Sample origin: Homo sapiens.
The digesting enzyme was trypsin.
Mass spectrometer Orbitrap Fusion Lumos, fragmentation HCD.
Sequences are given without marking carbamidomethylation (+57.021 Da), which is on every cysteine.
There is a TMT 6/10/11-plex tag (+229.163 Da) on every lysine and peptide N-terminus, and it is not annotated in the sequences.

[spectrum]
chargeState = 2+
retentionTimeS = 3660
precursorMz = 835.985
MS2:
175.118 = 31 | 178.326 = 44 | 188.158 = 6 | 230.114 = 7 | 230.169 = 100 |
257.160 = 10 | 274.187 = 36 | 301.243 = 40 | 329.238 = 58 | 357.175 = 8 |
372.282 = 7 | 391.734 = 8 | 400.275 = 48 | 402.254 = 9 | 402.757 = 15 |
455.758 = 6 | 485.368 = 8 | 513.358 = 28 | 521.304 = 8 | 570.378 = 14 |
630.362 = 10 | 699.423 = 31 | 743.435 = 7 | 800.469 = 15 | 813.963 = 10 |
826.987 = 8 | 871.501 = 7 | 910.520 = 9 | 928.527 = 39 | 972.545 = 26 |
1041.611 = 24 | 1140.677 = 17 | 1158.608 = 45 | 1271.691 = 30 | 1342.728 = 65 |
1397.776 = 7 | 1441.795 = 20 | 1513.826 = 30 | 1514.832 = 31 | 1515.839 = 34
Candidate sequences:
* VALGETQLVQEVR, 99%
Mods: only the fixed ones
Formula: C70[13C]4H128N19[15N]O23
Bonds covered: 11 of 12
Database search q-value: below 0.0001
Protein match: Probable RNA-binding protein 19 (RBM19, Q9Y4C8)
Measured neutral mass: 1669.955 Da
Residues the ladder does not order: Q10-E11
Fragment ions: 175.118 = y1, 230.114 = internal TQ, 230.169 = whole tag, 257.160 = y2-NH3, 274.187 = y2, 301.243 = a1, 329.238 = b1, 357.175 = internal VQE, 372.282 = a2, 400.275 = b2, 485.368 = a3, 513.358 = b3, 570.378 = b4, 699.423 = b5, 743.435 = y6, 800.469 = b6, 871.501 = y7, 910.520 = b7-H2O, 928.527 = b7, 972.545 = y8, 1041.611 = b8, 1140.677 = b9, 1158.608 = y10, 1271.691 = y11, 1342.728 = y12, 1397.776 = b11